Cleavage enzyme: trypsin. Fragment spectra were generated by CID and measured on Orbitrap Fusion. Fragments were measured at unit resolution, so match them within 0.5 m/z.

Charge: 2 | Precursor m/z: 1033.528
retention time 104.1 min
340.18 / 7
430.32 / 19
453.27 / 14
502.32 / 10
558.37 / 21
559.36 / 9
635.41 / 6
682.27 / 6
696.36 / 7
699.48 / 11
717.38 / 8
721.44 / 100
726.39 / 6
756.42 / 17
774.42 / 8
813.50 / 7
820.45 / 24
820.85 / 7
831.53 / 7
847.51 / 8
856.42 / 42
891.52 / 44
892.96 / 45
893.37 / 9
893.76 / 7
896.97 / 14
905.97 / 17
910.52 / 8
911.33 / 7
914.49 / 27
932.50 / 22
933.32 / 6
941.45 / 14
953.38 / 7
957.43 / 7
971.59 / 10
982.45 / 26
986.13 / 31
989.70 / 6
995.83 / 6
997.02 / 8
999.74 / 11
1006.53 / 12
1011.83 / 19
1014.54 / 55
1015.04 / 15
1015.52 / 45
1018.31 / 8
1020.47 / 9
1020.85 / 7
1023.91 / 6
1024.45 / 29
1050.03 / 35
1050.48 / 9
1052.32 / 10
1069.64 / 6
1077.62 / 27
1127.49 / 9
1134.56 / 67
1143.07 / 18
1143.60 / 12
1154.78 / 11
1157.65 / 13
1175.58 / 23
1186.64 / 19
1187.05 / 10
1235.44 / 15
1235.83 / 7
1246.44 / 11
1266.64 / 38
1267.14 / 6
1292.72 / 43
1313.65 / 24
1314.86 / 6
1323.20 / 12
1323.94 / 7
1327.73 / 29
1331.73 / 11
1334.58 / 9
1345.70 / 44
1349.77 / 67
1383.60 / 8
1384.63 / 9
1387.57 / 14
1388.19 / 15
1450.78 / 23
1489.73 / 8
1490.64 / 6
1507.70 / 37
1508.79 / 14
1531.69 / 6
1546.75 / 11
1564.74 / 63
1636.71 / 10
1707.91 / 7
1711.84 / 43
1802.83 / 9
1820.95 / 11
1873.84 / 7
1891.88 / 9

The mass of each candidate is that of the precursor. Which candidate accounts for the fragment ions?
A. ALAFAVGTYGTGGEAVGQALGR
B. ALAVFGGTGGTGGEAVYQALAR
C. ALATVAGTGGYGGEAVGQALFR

(B)
Matching the b and y ions to the spectrum gives 7 for A, 31 for B and 4 for C.

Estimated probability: 0.99
Fragment assignments:
mz,ion
430.32,y4
502.32,b5
558.37,y5
559.36,b6
699.48,b8-H2O
717.38,b8
721.44,y6
756.42,b9-H2O
774.42,b9
813.50,b10-H2O
820.45,y7
831.53,b10
847.51,y18-H2O^2
856.42,y18^2
891.52,y8
905.97,y19^2
914.49,b11-H2O
932.50,b11
933.32,b11+i
941.45,y20^2
971.59,b12-H2O
1020.47,y9
1024.45,precursor-H2O^2
1077.62,y10
1134.56,y11
1157.65,b14-H2O
1175.58,b14
1292.72,y13
1327.73,b16-H2O
1331.73,y14-H2O
1345.70,b16
1349.77,y14
1450.78,y15
1489.73,y16-H2O
1507.70,y16
1508.79,b17
1546.75,y17-H2O
1564.74,y17
1636.71,b18
1707.91,b19
1711.84,y18
1802.83,b20-H2O
1820.95,b20
1873.84,b21-H2O
1891.88,b21